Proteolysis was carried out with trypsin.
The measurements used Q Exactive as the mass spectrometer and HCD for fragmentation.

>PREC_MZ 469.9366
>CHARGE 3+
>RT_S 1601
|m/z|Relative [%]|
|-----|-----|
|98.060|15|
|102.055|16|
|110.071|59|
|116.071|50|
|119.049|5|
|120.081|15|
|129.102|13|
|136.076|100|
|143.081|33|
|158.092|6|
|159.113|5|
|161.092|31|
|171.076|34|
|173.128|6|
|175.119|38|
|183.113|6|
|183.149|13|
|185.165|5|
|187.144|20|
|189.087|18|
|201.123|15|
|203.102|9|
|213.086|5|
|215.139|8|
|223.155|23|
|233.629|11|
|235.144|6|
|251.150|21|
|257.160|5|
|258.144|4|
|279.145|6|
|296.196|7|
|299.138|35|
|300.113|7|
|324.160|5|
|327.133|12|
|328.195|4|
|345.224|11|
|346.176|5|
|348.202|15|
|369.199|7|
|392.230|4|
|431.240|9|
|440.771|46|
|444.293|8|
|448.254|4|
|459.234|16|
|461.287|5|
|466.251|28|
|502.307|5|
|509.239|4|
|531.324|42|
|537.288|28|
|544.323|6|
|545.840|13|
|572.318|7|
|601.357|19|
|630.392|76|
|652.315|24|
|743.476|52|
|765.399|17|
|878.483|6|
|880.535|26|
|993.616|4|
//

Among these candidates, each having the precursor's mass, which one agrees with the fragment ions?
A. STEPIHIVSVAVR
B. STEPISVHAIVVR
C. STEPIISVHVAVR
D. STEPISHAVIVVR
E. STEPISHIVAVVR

Result: A, STEPIHIVSVAVR. Looking at matched b and y ions, we get 11 for A, 6 for B, 8 for C, 6 for D and 7 for E.

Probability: 99%
Annotated peaks:
imm E 102.055
imm H 110.071
y1-17 158.092
a2 161.092
b2-18 171.076
y1 175.119
b2 189.087
internal IH-28 223.155
internal IH 251.150
y2-17 257.160
internal SVA 258.144
b6-18(2+) 324.160
y3-17 328.195
y3 345.224
internal PIH 348.202
y8(2+) 440.771
y4 444.293
internal PIHI 461.287
y5 531.324
y10(2+) 545.840
y11-18(2+) 601.357
y6 630.392
y7 743.476
y8 880.535
y9 993.616